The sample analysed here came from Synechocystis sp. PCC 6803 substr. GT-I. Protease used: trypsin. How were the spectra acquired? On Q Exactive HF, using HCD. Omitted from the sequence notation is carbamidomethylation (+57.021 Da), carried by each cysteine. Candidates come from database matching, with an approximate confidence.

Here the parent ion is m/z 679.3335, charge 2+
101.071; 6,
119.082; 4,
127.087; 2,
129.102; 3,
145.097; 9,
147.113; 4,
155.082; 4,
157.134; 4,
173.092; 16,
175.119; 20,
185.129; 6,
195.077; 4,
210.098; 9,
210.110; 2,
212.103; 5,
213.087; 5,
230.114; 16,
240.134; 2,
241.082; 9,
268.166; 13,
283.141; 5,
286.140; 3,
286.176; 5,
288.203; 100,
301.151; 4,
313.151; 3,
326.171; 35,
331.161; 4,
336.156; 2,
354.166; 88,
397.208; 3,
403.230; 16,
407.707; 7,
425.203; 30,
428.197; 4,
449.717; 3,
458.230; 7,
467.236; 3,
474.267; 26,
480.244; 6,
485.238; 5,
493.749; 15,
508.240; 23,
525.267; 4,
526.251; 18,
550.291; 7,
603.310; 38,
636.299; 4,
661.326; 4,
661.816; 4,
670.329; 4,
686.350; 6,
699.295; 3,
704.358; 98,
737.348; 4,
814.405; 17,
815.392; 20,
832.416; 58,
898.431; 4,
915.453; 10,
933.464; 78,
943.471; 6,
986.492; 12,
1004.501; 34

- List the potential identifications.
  {"(-17.03)-QEIATQTEADLR": "secure"}

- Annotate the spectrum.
  288.203  y2
704.358  y6
354.166  b3
933.464  y8
832.416  y7
603.310  y5
326.171  a3
1004.501  y9
425.203  b4
474.267  y4
508.240  b5-H2O
175.119  y1
815.392  y7-NH3
526.251  b5
814.405  y7-H2O
403.230  y3
230.114  int. TQ
173.092  int. AT
493.749  y9-H2O++
268.166  int. IAT-H2O
986.492  y9-H2O
915.453  y8-H2O
241.082  b2
145.097  int. AT-CO
550.291  y10-H2O++
407.707  y7-H2O++
458.230  y8-H2O++
185.129  int. IA
101.071  imm(Q)
686.350  y6-H2O
213.087  a2
283.141  int. ATQ-H2O
212.103  int. TQ-H2O
286.176  int. IAT
636.299  b6-H2O
670.329  p-H2O++
737.348  b7-H2O
155.082  int. AT-H2O
301.151  int. ATQ
331.161  int. TQT
157.134  int. IA-CO
467.236  y8++
397.208  a4
313.151  int. TQT-H2O
336.156  b3-H2O

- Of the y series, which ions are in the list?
  y1, y2, y3, y4, y5, y6, y7, y8 and y9.

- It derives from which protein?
  ATP synthase subunit b (atpF, P27181), residues 108 to 119.

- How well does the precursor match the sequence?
  m/z calculated: 679.3333. Resulting error: +0.2 ppm.

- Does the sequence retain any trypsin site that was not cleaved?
  None present.